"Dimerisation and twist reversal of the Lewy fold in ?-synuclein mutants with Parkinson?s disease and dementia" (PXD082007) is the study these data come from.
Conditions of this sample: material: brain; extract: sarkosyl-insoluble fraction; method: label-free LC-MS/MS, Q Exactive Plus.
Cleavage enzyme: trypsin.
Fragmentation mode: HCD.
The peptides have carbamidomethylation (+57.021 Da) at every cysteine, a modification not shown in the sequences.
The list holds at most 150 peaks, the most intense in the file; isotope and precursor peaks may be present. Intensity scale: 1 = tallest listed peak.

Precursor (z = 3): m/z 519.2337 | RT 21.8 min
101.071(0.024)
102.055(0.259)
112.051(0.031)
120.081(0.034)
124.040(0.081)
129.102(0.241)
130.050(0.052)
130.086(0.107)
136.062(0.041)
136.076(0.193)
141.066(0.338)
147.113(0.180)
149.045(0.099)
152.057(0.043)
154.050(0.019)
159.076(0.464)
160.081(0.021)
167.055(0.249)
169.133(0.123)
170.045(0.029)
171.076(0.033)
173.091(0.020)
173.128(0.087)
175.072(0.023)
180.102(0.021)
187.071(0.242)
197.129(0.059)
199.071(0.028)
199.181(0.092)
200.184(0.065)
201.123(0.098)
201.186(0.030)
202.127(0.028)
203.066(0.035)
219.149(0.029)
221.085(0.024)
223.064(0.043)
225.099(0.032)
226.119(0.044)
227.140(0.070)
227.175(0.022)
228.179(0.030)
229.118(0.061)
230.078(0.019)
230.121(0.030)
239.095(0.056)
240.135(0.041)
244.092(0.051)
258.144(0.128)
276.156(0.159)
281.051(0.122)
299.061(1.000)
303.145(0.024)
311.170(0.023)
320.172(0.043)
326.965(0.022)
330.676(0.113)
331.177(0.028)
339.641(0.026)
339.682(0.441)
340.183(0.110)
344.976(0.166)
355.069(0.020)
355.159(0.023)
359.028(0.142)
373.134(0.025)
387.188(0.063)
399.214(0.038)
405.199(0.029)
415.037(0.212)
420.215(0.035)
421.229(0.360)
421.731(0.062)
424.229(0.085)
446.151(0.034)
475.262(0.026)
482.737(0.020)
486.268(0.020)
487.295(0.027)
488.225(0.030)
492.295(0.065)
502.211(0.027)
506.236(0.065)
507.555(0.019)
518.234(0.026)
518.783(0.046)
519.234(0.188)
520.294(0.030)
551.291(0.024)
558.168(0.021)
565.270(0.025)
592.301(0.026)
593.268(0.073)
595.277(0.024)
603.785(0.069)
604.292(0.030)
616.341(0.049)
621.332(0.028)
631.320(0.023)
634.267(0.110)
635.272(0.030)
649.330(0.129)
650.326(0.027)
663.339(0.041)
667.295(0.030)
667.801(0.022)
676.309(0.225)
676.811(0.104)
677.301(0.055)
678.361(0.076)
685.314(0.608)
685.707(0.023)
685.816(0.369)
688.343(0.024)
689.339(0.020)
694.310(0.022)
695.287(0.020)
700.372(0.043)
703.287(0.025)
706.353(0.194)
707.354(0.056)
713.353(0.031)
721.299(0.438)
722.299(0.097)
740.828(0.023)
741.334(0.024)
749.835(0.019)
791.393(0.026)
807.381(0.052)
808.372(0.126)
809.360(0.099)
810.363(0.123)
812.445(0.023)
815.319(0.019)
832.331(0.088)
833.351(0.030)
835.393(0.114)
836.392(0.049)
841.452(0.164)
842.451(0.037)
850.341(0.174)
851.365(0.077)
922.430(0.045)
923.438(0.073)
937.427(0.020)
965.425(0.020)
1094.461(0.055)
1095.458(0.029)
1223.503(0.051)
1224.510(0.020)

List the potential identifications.
* GEYRSLESDNEEK | 99%

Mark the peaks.
102.055 is immonium E | 129.102 is y1-H2O | 130.086 is y1-NH3 | 136.076 is immonium Y | 147.113 is y1 | 159.076 is a2 | 160.081 is a2 13C | 187.071 is b2 | 258.144 is y2-H2O | 276.156 is y2 | 373.134 is int(NEE) | 387.188 is y3-H2O | 405.199 is y3 | 446.151 is int(ESDN) | 486.268 is int(RSLE) | 488.225 is b4-H2O | 502.211 is y4-NH3 | 506.236 is b4 | 519.234 is p+++ | 565.270 is a5 | 593.268 is b5 | 603.785 is y10++ | 604.292 is y10++ 13C | 634.267 is y5 | 635.272 is y5 13C | 676.309 is y11-H2O++ | 676.811 is y11-H2O++ 13C | 678.361 is a6 | 685.314 is y11++ | 685.816 is y11++ 13C | 688.343 is b6-H2O | 703.287 is y6-H2O | 706.353 is b6 | 707.354 is b6 13C | 721.299 is y6 | 722.299 is y6 13C | 740.828 is y12-H2O++ | 741.334 is y12-H2O++ 13C | 749.835 is y12++ | 832.331 is y7-H2O | 835.393 is b7 | 836.392 is b7 13C | 850.341 is y7 | 922.430 is b8

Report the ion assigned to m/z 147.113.
Ion y1 is the peak at m/z 147.113: the last residue (K), charge 1+.

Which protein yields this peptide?
Neural cell adhesion molecule L1 (L1CAM, P32004), residues 1174 to 1186.